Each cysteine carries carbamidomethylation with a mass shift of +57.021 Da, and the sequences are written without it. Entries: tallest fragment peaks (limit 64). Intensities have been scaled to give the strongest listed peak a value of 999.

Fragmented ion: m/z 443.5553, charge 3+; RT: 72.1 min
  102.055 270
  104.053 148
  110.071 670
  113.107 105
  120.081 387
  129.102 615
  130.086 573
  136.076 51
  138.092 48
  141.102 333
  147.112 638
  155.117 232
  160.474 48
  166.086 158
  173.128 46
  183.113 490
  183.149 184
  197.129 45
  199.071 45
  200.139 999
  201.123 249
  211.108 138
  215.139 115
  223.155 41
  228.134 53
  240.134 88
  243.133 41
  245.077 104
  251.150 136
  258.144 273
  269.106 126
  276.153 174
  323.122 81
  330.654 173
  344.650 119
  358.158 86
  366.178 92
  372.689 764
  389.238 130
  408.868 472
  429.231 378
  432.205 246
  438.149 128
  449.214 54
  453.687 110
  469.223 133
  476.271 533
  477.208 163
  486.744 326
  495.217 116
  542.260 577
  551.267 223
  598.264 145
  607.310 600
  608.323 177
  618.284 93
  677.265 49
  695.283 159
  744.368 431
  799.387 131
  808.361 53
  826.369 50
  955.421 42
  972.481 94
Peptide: NLEDIHMSLEK
ID confidence: 0.99
Other candidates: none in contention
PTMs: none
Molecular formula: C56H93N15O20S
Error: -0.1 ppm
Share of listed intensity explained: 71%
Organism: Homo sapiens
Neutral mass: 1327.644 Da
Residues whose order the peaks leave open: N1-L2
Ions assigned: 147.112 -> y1 | 276.153 -> y2 | 389.238 -> y3 | 476.271 -> y4 | 607.310 -> y5 | 744.368 -> y6 | 372.689 -> y6++ | 429.231 -> y7++ | 972.481 -> y8 | 486.744 -> y8++ | 551.267 -> y9++ | 228.134 -> b2 | 129.102 -> y1-H2O | 130.086 -> y1-NH3 | 258.144 -> y2-H2O | 542.260 -> y9-H2O++ | 211.108 -> b2-NH3 | 200.139 -> a2 | 173.128 -> int SL-CO | 183.113 -> int SL-H2O | 201.123 -> int SL | 215.139 -> int LE-CO | 223.155 -> int IH-CO | 243.133 -> int LE | 245.077 -> int ED | 251.150 -> int IH | 269.106 -> int HM | 358.158 -> int LED | 366.178 -> int DIH | 469.223 -> int IHMS | 495.217 -> int EDIH | 102.055 -> imm(E) | 104.053 -> imm(M) | 110.071 -> imm(H)

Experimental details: The sample is from Homo sapiens. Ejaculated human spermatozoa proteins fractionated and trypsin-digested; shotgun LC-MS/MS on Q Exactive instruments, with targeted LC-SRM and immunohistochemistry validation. The sample: material: ejaculated spermatozoa. Enzymatic digestion was performed using trypsin. How were the ions fragmented? By HCD.